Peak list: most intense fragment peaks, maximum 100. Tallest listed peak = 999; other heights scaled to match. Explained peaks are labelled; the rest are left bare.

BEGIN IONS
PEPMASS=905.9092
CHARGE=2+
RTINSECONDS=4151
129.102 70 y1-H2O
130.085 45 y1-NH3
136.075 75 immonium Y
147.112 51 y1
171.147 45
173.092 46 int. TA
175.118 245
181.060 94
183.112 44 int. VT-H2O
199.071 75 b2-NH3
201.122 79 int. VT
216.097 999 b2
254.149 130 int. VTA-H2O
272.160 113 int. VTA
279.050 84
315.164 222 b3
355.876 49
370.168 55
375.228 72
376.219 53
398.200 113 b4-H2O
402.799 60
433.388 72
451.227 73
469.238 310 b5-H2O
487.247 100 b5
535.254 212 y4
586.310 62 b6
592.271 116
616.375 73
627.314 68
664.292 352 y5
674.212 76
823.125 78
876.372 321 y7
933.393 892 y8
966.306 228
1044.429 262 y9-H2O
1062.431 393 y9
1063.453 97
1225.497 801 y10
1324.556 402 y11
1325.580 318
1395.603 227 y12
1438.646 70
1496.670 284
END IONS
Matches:
- SQVTAVYEGPDEC(+57.02)DIK (confidence 0.99)
Molecular formula: C76H119N19O30S | Calculated monoisotopic mass: 1809.8091 Da | Precursor mass error: -2.9 ppm | Matched intensity: 73% | Species: Mytilus edulis | Measured neutral mass: 1809.804 Da | Order not shown by the fragments: S1-Q2, P10-D11, C13-I15

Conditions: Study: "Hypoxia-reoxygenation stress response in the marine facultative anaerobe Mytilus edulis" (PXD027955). Sample origin: Mytilus edulis. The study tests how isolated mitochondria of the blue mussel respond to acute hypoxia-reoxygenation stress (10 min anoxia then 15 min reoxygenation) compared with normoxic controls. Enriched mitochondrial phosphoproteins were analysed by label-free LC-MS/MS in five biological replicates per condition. Sample details: material: digestive gland mitochondria; extract: phosphoprotein enrichment; treatment: hypoxia-reoxygenation (10 min anoxia, 15 min reoxygenation). Digestion enzyme: trypsin. The instrument in this experiment was Q Exactive.